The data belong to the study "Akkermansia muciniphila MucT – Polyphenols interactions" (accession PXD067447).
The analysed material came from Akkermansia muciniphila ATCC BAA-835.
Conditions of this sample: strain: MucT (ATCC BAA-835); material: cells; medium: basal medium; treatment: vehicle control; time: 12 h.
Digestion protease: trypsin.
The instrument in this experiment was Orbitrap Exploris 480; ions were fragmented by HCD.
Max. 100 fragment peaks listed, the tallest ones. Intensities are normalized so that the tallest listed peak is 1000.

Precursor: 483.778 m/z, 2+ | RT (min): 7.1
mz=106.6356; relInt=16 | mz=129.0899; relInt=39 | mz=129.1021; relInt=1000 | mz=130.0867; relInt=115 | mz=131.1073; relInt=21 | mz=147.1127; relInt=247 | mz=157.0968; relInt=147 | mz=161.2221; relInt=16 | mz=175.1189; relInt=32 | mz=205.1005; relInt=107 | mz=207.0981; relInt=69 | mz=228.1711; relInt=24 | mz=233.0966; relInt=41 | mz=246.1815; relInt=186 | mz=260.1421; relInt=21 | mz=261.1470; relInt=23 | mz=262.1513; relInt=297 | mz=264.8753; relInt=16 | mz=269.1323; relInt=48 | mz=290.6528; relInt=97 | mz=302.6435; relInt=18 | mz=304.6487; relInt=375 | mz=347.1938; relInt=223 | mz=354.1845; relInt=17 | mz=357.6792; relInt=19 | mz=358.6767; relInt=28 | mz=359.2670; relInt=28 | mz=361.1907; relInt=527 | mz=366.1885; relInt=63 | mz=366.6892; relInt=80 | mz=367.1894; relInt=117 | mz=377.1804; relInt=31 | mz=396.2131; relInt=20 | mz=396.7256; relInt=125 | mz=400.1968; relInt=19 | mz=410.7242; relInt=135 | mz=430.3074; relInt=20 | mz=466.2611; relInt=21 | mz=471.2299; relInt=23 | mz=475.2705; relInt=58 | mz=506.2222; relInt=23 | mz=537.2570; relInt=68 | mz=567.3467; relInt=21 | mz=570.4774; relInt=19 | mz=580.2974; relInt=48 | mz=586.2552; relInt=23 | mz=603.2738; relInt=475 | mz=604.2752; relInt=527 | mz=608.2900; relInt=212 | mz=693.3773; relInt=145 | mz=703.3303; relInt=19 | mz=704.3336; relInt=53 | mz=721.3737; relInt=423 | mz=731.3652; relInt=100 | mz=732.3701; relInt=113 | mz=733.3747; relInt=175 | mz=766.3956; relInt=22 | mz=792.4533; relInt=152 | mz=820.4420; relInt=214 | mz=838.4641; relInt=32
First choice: GGREHALVK
Estimated confidence: high, 99%
Modifications: none
Formula: C41H71N15O12
Share of listed intensity explained: 54%
Backbone bonds with an ion: 5 of 8
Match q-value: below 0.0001
Stretches of unproven order: G1-E4
Interpreted peaks: y1-H2O 129.1021, b7²⁺ 361.1907, b7 721.3737, b6²⁺ 304.6487, y1 147.1127, b8 820.4420, b6 608.2900, y2 246.1815, a8 792.4533, a7 693.3773, b8²⁺ 410.7242, y1-NH3 130.0867, b5 537.2570, b5²⁺ 269.1323, a6 580.2974, y3 359.2670, y2-H2O 228.1711, y4 430.3074, b4 400.1968
Further peaks fit a co-eluting peptide: TMKPEDSR, 2+, precursor 482.23. Ions: y1 175.1189, b2 233.0966, y2 262.1513, y3 377.1804, y4 506.2222, y5 603.2738, y6 731.3652